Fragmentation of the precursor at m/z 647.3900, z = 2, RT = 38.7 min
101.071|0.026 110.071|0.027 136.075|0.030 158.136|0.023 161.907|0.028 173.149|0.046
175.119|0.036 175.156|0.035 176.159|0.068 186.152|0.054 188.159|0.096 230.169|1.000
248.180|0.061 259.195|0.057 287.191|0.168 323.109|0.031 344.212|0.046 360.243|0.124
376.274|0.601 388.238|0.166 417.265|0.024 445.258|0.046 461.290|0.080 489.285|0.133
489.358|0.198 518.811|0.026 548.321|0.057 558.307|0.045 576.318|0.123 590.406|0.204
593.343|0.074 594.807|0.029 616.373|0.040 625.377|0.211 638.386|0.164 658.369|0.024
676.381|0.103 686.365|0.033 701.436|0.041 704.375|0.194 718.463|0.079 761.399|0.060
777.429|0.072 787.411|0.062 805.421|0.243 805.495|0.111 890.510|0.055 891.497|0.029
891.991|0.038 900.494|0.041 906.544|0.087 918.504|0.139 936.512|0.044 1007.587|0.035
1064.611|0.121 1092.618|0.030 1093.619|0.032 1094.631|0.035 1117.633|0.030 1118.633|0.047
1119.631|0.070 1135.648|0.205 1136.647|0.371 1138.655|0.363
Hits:
- (+229.16)-GTTSQTIK(+229.16) - confident
Formula: C50[13C]8H102N12[15N]2O18
Monoisotopic mass: 1292.7706 Da
Precursor error: -3.9 ppm
Cleavages seen: 7 of 7
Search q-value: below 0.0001
From protein: Phosphatidylinositol 4,5-bisphosphate 3-kinase catalytic subunit gamma isoform (Pik3cg, Q9JHG7)
Position in protein: 227-234
Measured neutral mass: 1292.765 Da
Annotation: 376.274 is y1; 489.358 is y2; 590.406 is y3; 718.463 is y4; 805.495 is y5; 906.544 is y6; 1007.587 is y7; 287.191 is b1; 388.238 is b2; 489.285 is b3; 576.318 is b4; 704.375 is b5; 805.421 is b6; 918.504 is b7; 701.436 is y4-NH3; 445.258 is y6-NH3^2; 558.307 is b4-H2O; 686.365 is b5-H2O; 787.411 is b6-H2O; 900.494 is b7-H2O; 259.195 is a1; 360.243 is a2; 461.290 is a3; 548.321 is a4; 676.381 is a5; 777.429 is a6; 890.510 is a7; 638.386 is precursor-H2O^2; 101.071 is imm(Q); 230.169 is intact tag

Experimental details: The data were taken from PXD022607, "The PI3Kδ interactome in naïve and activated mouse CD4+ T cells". The sample comes from Mus musculus. The sample: material: CD4+ T cell blasts; extract: streptavidin affinity purification; mixed: p110δ-AviTag vs control pull-down, unstimulated vs TCR-stimulated. Proteolysis was carried out with trypsin. Spectra were acquired by HCD fragmentation; the instrument was Q Exactive Plus.